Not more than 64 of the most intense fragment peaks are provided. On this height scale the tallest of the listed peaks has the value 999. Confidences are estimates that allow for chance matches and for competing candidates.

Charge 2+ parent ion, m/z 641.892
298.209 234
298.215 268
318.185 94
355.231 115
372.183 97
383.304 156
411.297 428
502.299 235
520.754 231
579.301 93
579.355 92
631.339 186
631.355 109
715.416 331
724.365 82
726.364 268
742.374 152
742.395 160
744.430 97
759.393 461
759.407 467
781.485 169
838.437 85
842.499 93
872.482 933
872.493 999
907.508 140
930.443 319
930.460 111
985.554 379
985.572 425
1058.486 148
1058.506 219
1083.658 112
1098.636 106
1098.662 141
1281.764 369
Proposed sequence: LALLLQELQNK, secure
Mods: none; Elemental formula: C58H103N15O17; Monoisotopic mass: 1281.7656 Da; Matched intensity: 40%; Backbone bonds with an ion: 6 of 10; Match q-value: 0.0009; Neutral mass: 1281.769 Da; Stretches of unproven order: L1-A2, L8-K11
Marked peaks:
* 872.482 = y7
* 759.393 = y6
* 411.297 = b4
* 985.572 = y8
* 298.215 = b3
* 502.299 = y4
* 631.339 = y5
* 781.485 = b7
* 383.304 = a4
* 742.374 = y6-NH3
* 1098.662 = y9
* 372.183 = y3-NH3

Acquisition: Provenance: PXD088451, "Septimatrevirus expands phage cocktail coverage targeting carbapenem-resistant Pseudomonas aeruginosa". The protease here was trypsin. Data acquired on timsTOF HT.